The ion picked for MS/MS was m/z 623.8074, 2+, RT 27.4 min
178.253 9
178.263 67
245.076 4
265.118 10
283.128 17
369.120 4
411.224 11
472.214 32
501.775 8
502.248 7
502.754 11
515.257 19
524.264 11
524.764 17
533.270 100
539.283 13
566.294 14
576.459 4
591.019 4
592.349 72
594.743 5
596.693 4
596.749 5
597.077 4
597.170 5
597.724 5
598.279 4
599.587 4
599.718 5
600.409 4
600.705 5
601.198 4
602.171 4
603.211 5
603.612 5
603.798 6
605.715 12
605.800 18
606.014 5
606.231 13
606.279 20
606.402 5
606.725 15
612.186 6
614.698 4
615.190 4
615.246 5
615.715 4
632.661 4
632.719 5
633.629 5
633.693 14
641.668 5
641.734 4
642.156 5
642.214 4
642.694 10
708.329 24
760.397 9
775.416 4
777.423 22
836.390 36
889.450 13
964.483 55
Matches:
1. DEINHVQKTY (0.99)
Molecular formula: C54H83N15O19
Precursor mass error: +1.0 ppm
Backbone bonds with an ion: 8 of 9
Order not fixed by the main ion series: H5-V6
Peak assignments:
ion	m/z
b2	245.076
y2-H2O	265.118
y2	283.128
y3	411.224
y8++	501.775
b9-H2O++	524.264
b9++	533.270
y4	539.283
y9++	566.294
b6	708.329
y6	775.416
b7	836.390
y7	889.450
b8	964.483

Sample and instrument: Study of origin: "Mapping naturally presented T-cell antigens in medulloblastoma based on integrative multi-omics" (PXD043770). Material from Homo sapiens was analysed. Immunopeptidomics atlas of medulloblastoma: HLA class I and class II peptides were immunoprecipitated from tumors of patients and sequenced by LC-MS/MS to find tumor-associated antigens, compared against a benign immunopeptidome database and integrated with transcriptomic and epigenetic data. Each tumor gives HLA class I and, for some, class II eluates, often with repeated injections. Sample conditions: material: brain tumor tissue; clinical group: medulloblastoma; extract: HLA class I immunoprecipitation (W6/32). The peptides were analyzed without enzymatic digestion. Mass spectrometer Orbitrap Fusion Lumos, fragmentation CID.